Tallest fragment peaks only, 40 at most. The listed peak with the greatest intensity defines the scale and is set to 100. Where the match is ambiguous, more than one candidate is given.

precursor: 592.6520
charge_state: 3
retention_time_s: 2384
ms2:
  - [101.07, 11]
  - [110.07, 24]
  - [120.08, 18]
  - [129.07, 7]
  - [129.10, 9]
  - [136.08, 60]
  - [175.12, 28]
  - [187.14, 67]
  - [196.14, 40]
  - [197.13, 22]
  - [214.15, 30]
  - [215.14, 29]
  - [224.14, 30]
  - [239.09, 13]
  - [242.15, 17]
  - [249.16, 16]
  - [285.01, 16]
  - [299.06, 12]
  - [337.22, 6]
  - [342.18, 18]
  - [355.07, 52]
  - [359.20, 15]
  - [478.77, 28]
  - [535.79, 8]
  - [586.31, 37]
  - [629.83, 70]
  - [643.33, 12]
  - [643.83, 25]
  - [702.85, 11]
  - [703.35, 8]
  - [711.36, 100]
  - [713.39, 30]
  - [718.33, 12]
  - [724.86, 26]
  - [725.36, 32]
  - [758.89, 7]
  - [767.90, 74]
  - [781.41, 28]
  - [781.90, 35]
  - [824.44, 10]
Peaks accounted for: 711.36 = y13^2 | 767.90 = y14^2 | 629.83 = y12^2 | 136.08 = imm Y | 586.31 = y11^2 | 214.15 = a2 | 224.14 = b2-18 | 713.39 = y7 | 478.77 = y9^2 | 175.12 = y1 | 197.13 = internal VP | 342.18 = y3-17 | 242.15 = b2 | 359.20 = y3 | 101.07 = a1 | 824.44 = y15^2 | 535.79 = y10^2 | 758.89 = y14-18^2 | 337.22 = b3-18
Proposed peptide: QLIYSTNSRPTGVPSR
Posterior probability: 0.99
Other candidates: none
Elemental formula: C76H126N24O25 | Monoisotopic mass: 1774.9326 Da | Error: +0.9 ppm

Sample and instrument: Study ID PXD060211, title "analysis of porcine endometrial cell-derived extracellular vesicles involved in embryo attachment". Source organism: Sus scrofa domesticus. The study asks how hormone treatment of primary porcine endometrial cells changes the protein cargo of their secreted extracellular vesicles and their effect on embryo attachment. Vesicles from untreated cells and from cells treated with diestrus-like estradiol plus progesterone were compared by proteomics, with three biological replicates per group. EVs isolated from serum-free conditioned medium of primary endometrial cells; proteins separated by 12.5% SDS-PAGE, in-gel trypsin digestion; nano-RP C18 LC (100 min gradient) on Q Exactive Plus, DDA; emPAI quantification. Cleaved with trypsin.